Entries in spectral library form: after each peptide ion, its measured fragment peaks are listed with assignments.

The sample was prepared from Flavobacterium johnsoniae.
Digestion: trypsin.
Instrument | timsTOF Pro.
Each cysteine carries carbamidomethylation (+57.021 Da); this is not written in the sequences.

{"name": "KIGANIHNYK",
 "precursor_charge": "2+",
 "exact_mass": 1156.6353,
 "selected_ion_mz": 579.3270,
 "msms": [[309.1524,0.02],[311.1771,0.03],[356.2009,0.02],[357.2297,0.02],[424.2139,0.02,"y3"],[424.7425,0.02,"b8(2+)"],[425.2321,0.03],[425.7351,0.04],[433.7513,0.03],[436.1885,0.02],[447.1872,0.02],[450.2195,0.02,"y8-17(2+)"],[450.9556,0.02],[464.1756,0.02],[483.7628,0.03],[484.2784,0.02,"b5"],[493.2614,0.03],[506.7767,0.02],[511.1815,0.02],[515.7745,0.03],[529.2720,0.02],[558.3381,0.03],[562.2700,0.02],[570.8259,0.02],[571.3121,0.05],[597.3749,0.04,"b6"],[607.2900,0.02],[718.3114,0.02],[734.4315,0.05,"b7"],[789.4089,0.04],[850.5018,0.02],[871.4894,0.02],[899.4434,0.02,"y8-17"],[916.4639,0.30,"y8"],[917.4953,0.02],[1011.5406,0.02,"b9"],[1029.5363,0.02,"y9"],[1029.5642,0.04],[1032.5696,0.02],[1157.6421,1.00,"p"]]}
ID confidence: 99%

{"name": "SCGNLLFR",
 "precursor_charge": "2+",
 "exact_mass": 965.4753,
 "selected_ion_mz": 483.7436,
 "msms": [[214.0801,0.02],[240.1355,0.02],[248.0695,0.02,"b2"],[252.0458,0.02],[285.1553,0.02,"internal GNL"],[287.0758,0.02,"b3-18"],[306.0924,0.05],[306.1610,0.02],[322.1856,0.05,"y2"],[374.2846,0.02],[417.2566,0.02,"y3-18"],[431.2221,0.02],[431.7155,0.02,"y7-17(2+)"],[435.2697,0.14,"y3"],[441.7389,0.02],[448.7053,0.03],[457.2182,0.04],[467.2305,0.02],[471.2232,0.02],[475.2294,0.03,"p-17(2+)"],[520.3458,0.02],[548.3615,0.09],[549.3458,0.02],[559.3391,0.04],[578.2880,0.02],[582.2626,0.02],[629.2717,0.02],[662.3930,0.03,"y5"],[663.3990,0.11],[668.3884,0.02],[678.4064,0.02],[719.4199,1.00,"y6"],[724.4127,0.02],[730.3869,0.03],[747.3521,0.02],[757.4551,0.03],[834.4645,0.03],[862.4533,0.02],[879.4468,0.03,"y7"],[880.4605,0.05]]}
ID confidence: 99%

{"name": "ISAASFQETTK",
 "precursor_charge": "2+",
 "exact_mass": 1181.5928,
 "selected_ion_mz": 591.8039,
 "msms": [[247.1301,0.18],[248.1543,0.13],[272.1589,0.12,"b3"],[274.1374,0.10],[300.1397,0.10],[317.1440,0.13,"internal SAAS"],[331.1730,0.13],[341.2128,0.14],[418.0883,0.14],[428.1891,0.10],[482.7394,0.14,"y9-18(2+)"],[515.3250,0.11],[526.7432,0.17,"y10-17(2+)"],[535.2597,0.12,"y10(2+)"],[535.7727,0.14],[551.7164,0.14],[571.2383,0.10],[574.2852,0.17],[582.3047,0.10],[587.6820,0.19],[606.3054,0.19,"y5"],[608.3284,0.12],[624.8228,0.12],[626.2643,0.14],[628.7039,0.17],[630.8656,0.20],[673.3964,0.10],[674.3130,0.09],[682.3635,0.10],[684.3115,0.22],[752.3127,0.14],[753.3879,0.31,"y6"],[759.3958,0.10],[840.4056,0.67,"y7"],[868.4348,0.13],[911.4462,0.41,"y8"],[958.5024,0.10],[982.4886,0.90,"y9"],[1069.5137,1.00,"y10"],[1079.4917,0.09]]}
ID confidence: 99%